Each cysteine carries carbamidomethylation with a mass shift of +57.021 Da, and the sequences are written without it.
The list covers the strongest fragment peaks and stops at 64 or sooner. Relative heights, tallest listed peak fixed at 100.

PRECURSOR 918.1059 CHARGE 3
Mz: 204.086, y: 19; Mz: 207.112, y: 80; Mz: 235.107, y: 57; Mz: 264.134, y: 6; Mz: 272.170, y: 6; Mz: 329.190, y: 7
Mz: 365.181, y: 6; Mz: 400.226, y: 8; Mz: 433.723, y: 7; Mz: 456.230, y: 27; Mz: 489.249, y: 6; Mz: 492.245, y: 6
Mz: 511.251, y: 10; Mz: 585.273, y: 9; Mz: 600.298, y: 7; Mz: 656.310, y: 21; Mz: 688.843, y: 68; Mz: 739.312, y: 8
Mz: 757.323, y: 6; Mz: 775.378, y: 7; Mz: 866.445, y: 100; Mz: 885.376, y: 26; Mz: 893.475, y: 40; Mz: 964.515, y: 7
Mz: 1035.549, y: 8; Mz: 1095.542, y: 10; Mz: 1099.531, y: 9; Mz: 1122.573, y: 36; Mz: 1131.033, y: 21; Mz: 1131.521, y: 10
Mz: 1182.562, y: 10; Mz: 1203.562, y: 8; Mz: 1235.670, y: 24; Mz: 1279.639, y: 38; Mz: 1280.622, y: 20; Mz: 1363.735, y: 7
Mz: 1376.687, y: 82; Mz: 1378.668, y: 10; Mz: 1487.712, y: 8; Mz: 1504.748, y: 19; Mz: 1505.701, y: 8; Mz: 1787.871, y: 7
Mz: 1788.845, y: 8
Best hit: SFLGSPAAM(+15.99)SPADQPPSTQPLAEGSHR
Reliability: 0.90
PTMs: oxidation on M9 | Molecular formula: C117H182N34O41S | Explained intensity: 64% | Bonds covered: 11 of 26 | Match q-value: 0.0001 | Species: Mus musculus | Observed mass: 2751.296 Da | Residues whose order the peaks leave open: S1-F2, L3-S5, P6-S10, P11-D13, P16-S17, T18-Q19, P20-L21, G24-R27
Marked peaks:
mz,ion
207.112,a2
235.107,b2
433.723,y8²⁺
456.230,y4
492.245,b5
511.251,int. PPSTQ
585.273,y5
656.310,y6
688.843,y13²⁺
866.445,y8
1095.542,y10
1131.033,y22²⁺
1279.639,y12
1376.687,y13
1487.712,y14-NH3
1504.748,y14
1787.871,y17

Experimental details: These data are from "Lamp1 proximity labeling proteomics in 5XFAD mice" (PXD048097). The sample analysed here came from Mus musculus. Conditions of this sample: treatment: proximity labeling with Lamp1 bait. The digesting enzyme was trypsin. These are HCD spectra acquired on Q Exactive.